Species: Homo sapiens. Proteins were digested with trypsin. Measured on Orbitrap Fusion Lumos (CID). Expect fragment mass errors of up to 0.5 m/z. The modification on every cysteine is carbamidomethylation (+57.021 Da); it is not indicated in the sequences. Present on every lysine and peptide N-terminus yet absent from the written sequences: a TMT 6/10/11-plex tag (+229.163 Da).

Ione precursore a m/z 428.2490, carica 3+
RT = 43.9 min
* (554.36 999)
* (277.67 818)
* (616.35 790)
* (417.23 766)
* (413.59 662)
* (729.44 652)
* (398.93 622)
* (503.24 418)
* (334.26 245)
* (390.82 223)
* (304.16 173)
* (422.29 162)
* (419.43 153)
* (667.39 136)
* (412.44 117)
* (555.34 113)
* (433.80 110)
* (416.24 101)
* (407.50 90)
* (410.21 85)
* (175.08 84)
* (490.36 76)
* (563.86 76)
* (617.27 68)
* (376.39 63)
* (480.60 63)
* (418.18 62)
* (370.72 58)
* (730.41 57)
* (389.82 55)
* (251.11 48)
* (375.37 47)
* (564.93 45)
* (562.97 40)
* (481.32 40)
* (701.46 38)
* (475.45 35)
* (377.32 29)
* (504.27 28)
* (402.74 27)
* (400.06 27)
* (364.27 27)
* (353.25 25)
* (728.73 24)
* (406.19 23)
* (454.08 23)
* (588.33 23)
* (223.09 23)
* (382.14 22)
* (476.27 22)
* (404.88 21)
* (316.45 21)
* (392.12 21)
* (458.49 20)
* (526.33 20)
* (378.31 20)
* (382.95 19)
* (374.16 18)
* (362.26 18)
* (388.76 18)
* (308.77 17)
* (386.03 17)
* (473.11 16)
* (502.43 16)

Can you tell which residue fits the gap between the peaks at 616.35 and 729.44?
The gap comes to 113.09. The residue that fits is leucine or isoleucine (L/I), residue mass 113.08.

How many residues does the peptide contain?
A total of 9 residues.

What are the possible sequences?
GSELLHLER (confidence 0.99)

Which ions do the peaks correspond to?
y1 = 175.08; y4^2 = 277.67; y2 = 304.16; y5^2 = 334.26; y6^2 = 390.82; y3 = 417.23; y3 isotope = 418.18; precursor-H2O^3 = 422.29; b6^2 = 433.80; b3 = 503.24; b3 isotope = 504.27; y4 = 554.36; y4 isotope = 555.34; b4 = 616.35; b4 isotope = 617.27; y5 = 667.39; b5 = 729.44; b5 isotope = 730.41

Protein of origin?
Diacylglycerol kinase delta (DGKD, Q16760), residues 1173 to 1181.

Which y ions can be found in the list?
y1, y2, y3, y4, y5 and y6.

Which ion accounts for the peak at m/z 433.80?
mz=433.80; ion=b6^2; description=the first 6 residues (GSELLH), charge 2+